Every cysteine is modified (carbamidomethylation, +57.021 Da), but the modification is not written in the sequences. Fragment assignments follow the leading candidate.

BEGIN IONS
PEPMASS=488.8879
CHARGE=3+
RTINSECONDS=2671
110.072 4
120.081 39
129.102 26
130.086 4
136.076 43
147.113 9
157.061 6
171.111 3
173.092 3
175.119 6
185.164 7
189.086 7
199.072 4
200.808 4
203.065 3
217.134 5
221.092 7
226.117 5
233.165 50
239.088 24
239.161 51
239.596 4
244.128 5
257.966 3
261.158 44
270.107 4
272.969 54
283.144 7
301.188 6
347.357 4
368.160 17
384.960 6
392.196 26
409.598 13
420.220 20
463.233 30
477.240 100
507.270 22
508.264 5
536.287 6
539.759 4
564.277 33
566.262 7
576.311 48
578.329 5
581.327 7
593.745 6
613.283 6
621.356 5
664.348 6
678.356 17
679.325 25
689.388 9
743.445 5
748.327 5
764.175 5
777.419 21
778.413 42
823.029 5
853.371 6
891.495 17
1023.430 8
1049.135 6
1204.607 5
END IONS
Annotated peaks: 147.113 = y1, 392.196 = y3, 463.233 = y4, 564.277 = y5, 853.371 = y8, 261.158 = b2, 129.102 = y1-H2O, 130.086 = y1-NH3, 244.128 = y2-NH3, 748.327 = y7-H2O, 1023.430 = y10-H2O, 593.745 = y11-H2O²⁺, 233.165 = a2, 368.160 = internal FYG, 120.081 = immonium F, 136.076 = immonium Y
Top candidate: LFYGMSSDTAMNK (99%)
PTMs: none | Theoretical neutral mass: 1463.6425 Da | Precursor mass error: -0.4 ppm | Intensity explained: 35% | Backbone bonds with an ion: 6 of 12 | Source protein: GMP reductase 1 (GMPR, P36959) | Protein positions: 265-277 | Organism: Homo sapiens | Precursor neutral mass: 1463.642 Da

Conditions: Biological source: Homo sapiens. enzyme=trypsin. MS2 fragmentation method: HCD.